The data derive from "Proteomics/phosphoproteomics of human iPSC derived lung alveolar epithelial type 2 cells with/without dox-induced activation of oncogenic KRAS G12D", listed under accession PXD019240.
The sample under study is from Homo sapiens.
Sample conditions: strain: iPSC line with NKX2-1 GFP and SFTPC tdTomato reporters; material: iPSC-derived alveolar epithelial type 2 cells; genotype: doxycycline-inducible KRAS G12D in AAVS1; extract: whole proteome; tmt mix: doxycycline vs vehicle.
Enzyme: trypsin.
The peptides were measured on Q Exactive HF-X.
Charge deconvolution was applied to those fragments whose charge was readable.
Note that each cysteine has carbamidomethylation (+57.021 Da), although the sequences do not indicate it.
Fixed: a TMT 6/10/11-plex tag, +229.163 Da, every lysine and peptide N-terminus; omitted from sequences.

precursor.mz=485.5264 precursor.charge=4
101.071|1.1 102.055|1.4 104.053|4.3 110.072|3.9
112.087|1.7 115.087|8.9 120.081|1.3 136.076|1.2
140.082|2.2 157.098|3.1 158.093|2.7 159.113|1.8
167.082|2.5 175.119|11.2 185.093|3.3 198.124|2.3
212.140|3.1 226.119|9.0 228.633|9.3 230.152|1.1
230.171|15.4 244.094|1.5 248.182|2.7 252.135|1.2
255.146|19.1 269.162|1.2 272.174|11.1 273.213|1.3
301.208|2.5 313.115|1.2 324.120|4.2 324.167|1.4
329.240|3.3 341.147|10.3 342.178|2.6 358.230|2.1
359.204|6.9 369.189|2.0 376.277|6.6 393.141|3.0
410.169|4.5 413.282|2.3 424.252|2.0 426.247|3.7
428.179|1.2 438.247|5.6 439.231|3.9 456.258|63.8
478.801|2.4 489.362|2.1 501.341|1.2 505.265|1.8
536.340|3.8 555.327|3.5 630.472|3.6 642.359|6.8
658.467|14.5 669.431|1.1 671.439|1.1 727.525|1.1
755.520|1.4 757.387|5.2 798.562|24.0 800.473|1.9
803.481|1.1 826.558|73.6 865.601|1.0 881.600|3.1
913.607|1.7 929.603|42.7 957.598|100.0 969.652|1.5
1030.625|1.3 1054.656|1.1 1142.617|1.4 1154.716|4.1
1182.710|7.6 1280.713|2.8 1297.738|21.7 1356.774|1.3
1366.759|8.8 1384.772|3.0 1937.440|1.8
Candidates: {"AKPAMPQDSVPSPR": 0.99}
Mods: only the fixed ones
Mass error: +0.1 ppm
Intensity explained: 85%
Protein match: ATP-citrate synthase (ACLY, P53396)
Peak identities: [(175.12, "y1"), (272.17, "y2"), (359.20, "y3"), (456.26, "y4"), (228.63, "y4++"), (555.33, "y5"), (642.36, "y6"), (757.39, "y7"), (301.21, "b1"), (658.47, "b2"), (755.52, "b3"), (826.56, "b4"), (957.60, "b5"), (1054.66, "b6"), (1182.71, "b7"), (1297.74, "b8"), (1384.77, "b9"), (158.09, "y1-NH3"), (255.15, "y2-NH3"), (342.18, "y3-NH3"), (438.25, "y4-H2O"), (439.23, "y4-NH3"), (269.16, "y5-H2O++"), (1280.71, "b8-NH3"), (1366.76, "b9-H2O"), (273.21, "a1"), (630.47, "a2"), (727.53, "a3"), (798.56, "a4"), (929.60, "a5"), (1154.72, "a7"), (1356.77, "a9"), (157.10, "internal-PS-CO"), (167.08, "internal-PS-H2O"), (185.09, "internal-PS"), (198.12, "internal-PQ-CO"), (226.12, "internal-PQ"), (244.09, "internal-QD"), (341.15, "internal-PQD"), (428.18, "internal-PQDS"), (101.07, "imm Q"), (104.05, "imm M"), (112.09, "imm R-NH3"), (230.17, "tag ion")]